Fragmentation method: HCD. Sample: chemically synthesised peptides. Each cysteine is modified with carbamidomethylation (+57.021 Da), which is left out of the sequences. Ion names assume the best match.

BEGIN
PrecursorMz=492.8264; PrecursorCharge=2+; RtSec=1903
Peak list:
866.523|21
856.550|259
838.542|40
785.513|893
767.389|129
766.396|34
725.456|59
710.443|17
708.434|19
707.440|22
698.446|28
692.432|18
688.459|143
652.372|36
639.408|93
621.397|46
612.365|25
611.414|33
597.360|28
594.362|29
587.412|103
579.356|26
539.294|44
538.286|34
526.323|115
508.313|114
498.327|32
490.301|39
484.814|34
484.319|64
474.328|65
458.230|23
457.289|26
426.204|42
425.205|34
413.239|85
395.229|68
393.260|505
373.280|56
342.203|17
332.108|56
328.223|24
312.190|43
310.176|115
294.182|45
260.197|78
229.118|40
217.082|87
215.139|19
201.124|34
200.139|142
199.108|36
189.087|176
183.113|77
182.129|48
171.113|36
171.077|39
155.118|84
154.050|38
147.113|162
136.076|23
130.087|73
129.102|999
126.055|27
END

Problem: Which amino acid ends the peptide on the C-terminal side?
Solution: Lysine [K].

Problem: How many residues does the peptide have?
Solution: The peptide has 9 residues.

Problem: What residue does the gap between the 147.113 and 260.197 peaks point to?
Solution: Observed difference: 113.084. Matching residue: leucine or isoleucine (L/I). Residue mass: 113.084.

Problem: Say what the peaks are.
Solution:
y1-H2O: 129.102
y1-NH3: 130.087
y1: 147.113
internal-PT-CO: 171.113
b2-H2O: 182.129
b2-NH3: 183.113
internal-PT: 199.108
b2: 200.139
internal-TL: 215.139
y2: 260.197
internal-PTL-H2O: 294.182
internal-PTL: 312.190
internal-LTL: 328.223
y3: 373.280
y7²⁺: 393.260
internal-PTLT: 413.239
y4: 474.328
internal-PTLTL: 526.323
y5: 587.412
b6-H2O: 594.362
b6: 612.365
internal-PTLTLL: 639.408
y6: 688.459
b7-H2O: 707.440
b7-NH3: 708.434
b7: 725.456
y7: 785.513
b8: 838.542
y8: 856.550

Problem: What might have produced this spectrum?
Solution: {"KAPTLTLLK": "99%"}

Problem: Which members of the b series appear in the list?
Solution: b2, b6, b7 and b8.

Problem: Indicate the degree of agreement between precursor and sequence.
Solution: The calculated m/z comes out at 492.8262, for an error of +0.3 ppm.

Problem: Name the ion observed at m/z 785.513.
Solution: The ion y7 accounts for m/z 785.513: the last 7 residues (PTLTLLK), charge 1+.